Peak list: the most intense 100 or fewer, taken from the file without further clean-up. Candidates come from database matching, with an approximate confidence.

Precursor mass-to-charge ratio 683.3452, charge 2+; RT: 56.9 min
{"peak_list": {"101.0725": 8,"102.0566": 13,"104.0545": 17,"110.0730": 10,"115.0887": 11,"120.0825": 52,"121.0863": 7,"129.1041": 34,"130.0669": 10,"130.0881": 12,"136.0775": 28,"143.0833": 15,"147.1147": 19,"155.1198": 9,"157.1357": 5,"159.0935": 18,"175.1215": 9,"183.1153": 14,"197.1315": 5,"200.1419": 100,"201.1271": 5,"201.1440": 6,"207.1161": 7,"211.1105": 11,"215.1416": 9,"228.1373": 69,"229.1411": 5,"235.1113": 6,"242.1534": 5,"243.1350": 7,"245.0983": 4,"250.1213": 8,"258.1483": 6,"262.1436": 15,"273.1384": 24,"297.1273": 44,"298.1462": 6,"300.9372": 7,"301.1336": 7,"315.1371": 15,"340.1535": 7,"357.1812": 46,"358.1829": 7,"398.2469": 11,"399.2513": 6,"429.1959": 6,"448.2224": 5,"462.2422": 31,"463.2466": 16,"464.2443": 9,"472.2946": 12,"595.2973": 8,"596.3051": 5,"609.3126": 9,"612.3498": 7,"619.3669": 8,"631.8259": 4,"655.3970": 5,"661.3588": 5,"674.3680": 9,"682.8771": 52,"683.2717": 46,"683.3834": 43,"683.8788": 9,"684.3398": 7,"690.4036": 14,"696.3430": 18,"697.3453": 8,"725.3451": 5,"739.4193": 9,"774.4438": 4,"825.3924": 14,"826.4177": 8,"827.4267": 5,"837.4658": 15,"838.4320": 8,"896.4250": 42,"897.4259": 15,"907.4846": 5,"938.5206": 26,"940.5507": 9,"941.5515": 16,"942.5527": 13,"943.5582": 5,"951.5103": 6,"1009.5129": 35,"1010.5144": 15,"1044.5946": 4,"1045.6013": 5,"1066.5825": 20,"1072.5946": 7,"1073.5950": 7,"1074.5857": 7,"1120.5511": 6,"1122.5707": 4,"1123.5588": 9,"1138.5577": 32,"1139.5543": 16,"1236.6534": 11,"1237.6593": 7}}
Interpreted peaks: y1 at 147.11; y3 at 462.24; y4 at 609.31; y5 at 696.34; y6 at 825.39; y7 at 896.43; y8 at 1009.51; y9 at 1138.56; b2 at 228.14; b3 at 357.18; y1-H2O at 129.10; y1-NH3 at 130.09; y2-H2O at 258.15; y9-H2O at 1120.55; b2-NH3 at 211.11; b3-NH3 at 340.15; a2 at 200.14; int. SF-CO at 207.12; int. LE-CO at 215.14; int. SF at 235.11; int. LE at 243.14; imm(E) at 102.06; imm(F) at 120.08; imm(W) at 159.09; imm(F)+i at 121.09; a2+i at 201.14; b2+i at 229.14; b3+i at 358.18; y3+i at 463.25; y5+i at 697.35; y7+i at 897.43; y8+i at 1010.51; y9+i at 1139.55
Best candidate: NLEIAESFWT[Formyl]K
Estimated confidence: 0.90
Mods: formylation on T10
Molecular formula: C63H92N14O20
Mass error: +10.7 ppm
Matched intensity: 48%
Backbone bonds with an ion: 8 of 10
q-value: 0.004
Protein's organism: Leuconostoc gasicomitatum

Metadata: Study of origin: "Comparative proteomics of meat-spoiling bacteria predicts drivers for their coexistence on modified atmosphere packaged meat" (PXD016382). The sample: material: bacterial cells; medium: meat simulation medium; time: exponential growth phase. The peptides result from digestion with trypsin. Acquired on Q Exactive HF-X with HCD.